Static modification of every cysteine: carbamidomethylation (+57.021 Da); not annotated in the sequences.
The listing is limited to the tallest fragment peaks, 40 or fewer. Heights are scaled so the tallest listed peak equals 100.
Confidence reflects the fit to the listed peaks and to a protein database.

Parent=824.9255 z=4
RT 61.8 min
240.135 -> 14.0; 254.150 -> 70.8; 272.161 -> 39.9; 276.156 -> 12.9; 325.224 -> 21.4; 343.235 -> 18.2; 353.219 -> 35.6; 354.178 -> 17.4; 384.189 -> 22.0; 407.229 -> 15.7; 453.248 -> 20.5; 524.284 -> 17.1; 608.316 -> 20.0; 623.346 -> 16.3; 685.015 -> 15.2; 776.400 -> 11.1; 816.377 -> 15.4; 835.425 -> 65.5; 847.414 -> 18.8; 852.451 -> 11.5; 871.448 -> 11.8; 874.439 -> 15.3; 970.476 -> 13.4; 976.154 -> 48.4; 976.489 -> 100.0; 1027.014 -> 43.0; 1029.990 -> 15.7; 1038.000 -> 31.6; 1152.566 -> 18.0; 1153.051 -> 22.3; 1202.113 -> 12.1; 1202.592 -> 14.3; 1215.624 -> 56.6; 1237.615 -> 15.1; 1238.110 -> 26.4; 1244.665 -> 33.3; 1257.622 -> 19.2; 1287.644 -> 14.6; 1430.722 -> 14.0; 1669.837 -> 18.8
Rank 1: unidentified
Observed mass: 3295.673 Da

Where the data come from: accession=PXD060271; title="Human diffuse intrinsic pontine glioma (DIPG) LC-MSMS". The sample is from Homo sapiens. Whole cell lysates pulled down with anti-Flag affinity gel; eluates run on SDS-PAGE, Coomassie-stained, all bands excised and in-gel digested; LC-MS/MS on Q Exactive HF; proteins searched against human UniProt at 1% FDR. Digested with trypsin. Tandem mass spectra were obtained on Q Exactive HF by means of HCD fragmentation.